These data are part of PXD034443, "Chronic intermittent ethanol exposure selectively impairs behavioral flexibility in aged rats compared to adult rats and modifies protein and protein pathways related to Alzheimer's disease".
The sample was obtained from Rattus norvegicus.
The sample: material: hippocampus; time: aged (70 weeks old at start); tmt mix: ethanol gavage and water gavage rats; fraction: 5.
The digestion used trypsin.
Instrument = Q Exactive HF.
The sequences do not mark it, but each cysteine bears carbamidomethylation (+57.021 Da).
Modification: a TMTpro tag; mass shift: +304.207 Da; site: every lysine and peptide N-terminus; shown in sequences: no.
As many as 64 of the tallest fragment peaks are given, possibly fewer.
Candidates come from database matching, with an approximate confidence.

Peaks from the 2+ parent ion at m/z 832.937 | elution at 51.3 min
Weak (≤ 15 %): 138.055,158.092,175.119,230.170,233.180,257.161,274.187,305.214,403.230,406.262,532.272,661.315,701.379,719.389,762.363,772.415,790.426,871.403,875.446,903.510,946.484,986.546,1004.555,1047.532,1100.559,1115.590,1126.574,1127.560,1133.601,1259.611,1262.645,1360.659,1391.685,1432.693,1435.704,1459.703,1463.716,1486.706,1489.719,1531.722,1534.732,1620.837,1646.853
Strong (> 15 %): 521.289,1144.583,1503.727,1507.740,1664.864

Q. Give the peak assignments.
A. 175.12: y1, 274.19: y2, 403.23: y3, 532.27: y4, 661.32: y5, 762.36: y6, 875.45: y7, 946.48: y8, 1047.53: y9, 1144.58: y10, 1259.61: y11, 406.26: b1, 521.29: b2, 719.39: b4, 790.43: b5, 903.51: b6, 1004.56: b7, 1133.60: b8, 1262.65: b9, 1391.69: b10, 158.09: y1-NH3, 257.16: y2-NH3, 1126.57: y10-H2O, 1127.56: y10-NH3, 701.38: b4-H2O, 772.42: b5-H2O, 986.55: b7-H2O, 1115.59: b8-H2O, 1664.86: parent, 305.21: cleaved tag

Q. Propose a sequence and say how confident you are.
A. TDPTALTEEEVR (secure)